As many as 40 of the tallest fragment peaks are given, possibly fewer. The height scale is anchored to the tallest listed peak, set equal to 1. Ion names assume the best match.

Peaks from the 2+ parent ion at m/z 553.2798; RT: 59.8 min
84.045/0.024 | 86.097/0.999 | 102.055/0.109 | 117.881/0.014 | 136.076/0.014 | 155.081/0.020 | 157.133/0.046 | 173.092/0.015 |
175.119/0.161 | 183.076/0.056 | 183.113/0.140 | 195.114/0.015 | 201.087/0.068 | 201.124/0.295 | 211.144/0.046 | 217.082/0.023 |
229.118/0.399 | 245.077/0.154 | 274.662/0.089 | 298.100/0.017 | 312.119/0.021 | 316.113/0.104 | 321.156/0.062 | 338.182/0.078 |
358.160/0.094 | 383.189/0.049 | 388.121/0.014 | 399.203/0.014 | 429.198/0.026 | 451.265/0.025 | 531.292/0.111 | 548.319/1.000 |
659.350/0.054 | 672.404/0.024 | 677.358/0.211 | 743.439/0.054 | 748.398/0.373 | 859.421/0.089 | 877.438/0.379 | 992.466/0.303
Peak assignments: 84.045 = immonium E-H2O | 86.097 = immonium L/I | 102.055 = immonium E | 136.076 = immonium Y | 173.092 = internal-EA-CO | 175.119 = y1 | 183.076 = internal-EA-H2O | 201.087 = internal-EA | 201.124 = a2 | 211.144 = internal-PL | 217.082 = internal-DE-CO | 229.118 = b2 | 245.077 = internal-DE | 274.662 = y4^2+ | 298.100 = internal-DEA-H2O | 316.113 = internal-DEA | 321.156 = y2-NH3 | 338.182 = y2 | 358.160 = b3 | 429.198 = b4 | 451.265 = y3 | 531.292 = y4-NH3 | 548.319 = y4 | 659.350 = y5-H2O | 677.358 = y5 | 748.398 = y6 | 877.438 = y7 | 992.466 = y8
Ranking:
1. LDEAEPLYR (0.99)
Elemental formula: C49H76N12O17
Intensity explained: 91%
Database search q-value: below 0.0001
From protein: Uncharacterized protein (CHLRE_12g495250v5, A0A2K3D212)
Observed mass: 1104.545 Da
Order not shown by the fragments: none

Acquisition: The sample was obtained from Chlamydomonas reinhardtii. The sample: material: soluble secretome of mating gametes; extract: SDS-PAGE gel slice, tryptic digest. Protease used: trypsin. Mass spectrometer used: Orbitrap Fusion.